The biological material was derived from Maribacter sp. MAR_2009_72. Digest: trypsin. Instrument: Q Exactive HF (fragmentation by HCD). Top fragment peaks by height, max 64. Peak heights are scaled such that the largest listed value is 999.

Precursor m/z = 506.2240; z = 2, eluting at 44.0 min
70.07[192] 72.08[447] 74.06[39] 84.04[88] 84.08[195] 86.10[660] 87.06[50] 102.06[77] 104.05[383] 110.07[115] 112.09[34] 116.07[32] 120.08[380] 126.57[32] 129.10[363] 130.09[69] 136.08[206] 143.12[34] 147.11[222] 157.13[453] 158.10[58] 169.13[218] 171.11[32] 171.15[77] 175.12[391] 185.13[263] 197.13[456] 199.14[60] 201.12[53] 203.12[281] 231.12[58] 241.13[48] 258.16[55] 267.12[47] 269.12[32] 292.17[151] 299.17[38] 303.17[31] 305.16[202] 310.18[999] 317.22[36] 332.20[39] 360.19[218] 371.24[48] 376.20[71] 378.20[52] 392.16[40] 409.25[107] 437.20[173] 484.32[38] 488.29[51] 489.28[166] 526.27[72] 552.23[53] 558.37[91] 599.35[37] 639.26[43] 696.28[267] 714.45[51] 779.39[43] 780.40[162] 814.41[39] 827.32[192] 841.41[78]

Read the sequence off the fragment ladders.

Precursor at m/z 506.2240 and 2+, hence neutral mass 1010.433 Da.

Starting from water plus a proton (19.018), the y series reads from the C-terminus:
y1 175.12: +156.10 = R
y3 437.20: +262.08 = a mass that would fit D + F, or D + M(+15.99), or M + M
y4 552.23: +115.03 = a gap consistent with D
y5 639.26: +87.03 = S
y6 696.28: +57.02 = G
y7 827.32: +131.04 = M
Taking the last y ion from MH+ leaves 184.12 = a mass that would fit A + L/I

These singly charged ions give only part of the sequence: {184.12}MGS{115.03}{262.08}R.

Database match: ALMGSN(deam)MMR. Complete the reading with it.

184.12 Da is AL, whose residues add up to 184.121.
115.03 Da is N(deam), whose residues add up to 115.027.
262.08 Da is MM, whose residues add up to 262.081.
Whole peptide: calculated 1010.435 Da, measured 1010.433.

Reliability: very strong
Fragment assignments: 86.10 -> immonium L/I; 104.05 -> immonium M; 112.09 -> immonium R-17; 157.13 -> a2; 175.12 -> y1; 185.13 -> b2; 437.20 -> y3; 552.23 -> y4; 639.26 -> y5; 696.28 -> y6; 827.32 -> y7